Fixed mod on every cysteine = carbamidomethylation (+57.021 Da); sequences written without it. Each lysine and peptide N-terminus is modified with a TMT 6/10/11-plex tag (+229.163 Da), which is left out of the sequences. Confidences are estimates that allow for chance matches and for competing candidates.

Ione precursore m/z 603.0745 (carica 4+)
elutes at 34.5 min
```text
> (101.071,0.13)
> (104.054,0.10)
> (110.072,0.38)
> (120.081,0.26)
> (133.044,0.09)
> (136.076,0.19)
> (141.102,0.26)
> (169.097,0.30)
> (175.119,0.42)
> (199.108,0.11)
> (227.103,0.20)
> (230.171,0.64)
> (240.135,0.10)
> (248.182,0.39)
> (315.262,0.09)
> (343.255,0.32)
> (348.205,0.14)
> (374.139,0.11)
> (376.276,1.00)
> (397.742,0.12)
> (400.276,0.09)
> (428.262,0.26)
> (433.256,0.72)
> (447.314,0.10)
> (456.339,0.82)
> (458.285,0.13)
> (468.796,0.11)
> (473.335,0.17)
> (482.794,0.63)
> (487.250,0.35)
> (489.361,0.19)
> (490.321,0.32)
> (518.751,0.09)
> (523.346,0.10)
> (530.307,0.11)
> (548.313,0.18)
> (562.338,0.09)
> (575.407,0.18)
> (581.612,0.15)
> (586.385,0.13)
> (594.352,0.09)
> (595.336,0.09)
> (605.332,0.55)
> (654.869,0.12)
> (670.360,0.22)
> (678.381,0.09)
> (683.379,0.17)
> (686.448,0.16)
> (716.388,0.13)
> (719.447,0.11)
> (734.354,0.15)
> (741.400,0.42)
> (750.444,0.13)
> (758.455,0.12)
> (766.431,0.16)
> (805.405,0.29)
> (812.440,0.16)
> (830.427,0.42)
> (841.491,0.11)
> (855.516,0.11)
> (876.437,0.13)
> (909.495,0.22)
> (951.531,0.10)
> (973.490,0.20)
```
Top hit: GGLHTVAVMNVGAPAAGM[+15.9949]NAAVR (firm)
Mods: oxidation on M18
Chemical formula: C99[13C]4H174N31[15N]O30S2
Precursor mass error: +2.9 ppm
Bond coverage: 15 of 22
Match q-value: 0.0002
From protein: ATP-dependent 6-phosphofructokinase, muscle type (Pfkm, P47858)
Protein positions: 398-420
Observed mass: 2408.269 Da
Residues whose order the peaks leave open: G1-H4, G17-M18, N19-V22
Explained peaks: Imm-M 104.054; Imm-H 110.072; y1 175.119; intact tag 230.171; int(APA) 240.135; b5++ 348.205; b6++ 397.742; b7++ 433.256; b8++ 482.794; y10++ 487.250; y5 530.307; b9++ 548.313; b4 594.352; b10++ 605.332; b11++ 654.869; y7-CH4SO 670.360; b12++ 683.379; y7 734.354; y8-CH4SO 741.400; y8 805.405; y9-CH4SO 812.440; y9 876.437; y10-CH4SO 909.495; y10 973.490

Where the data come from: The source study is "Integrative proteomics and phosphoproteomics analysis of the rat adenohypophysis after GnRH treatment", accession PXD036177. Sample species: Rattus norvegicus. Recorded for this sample: material: adenohypophysis; multiplexed conditions: negative control and GnRH (gonadorelin) treated. Enzymatic digestion was performed using trypsin. MS2 spectra: HCD, acquired on Q Exactive HF.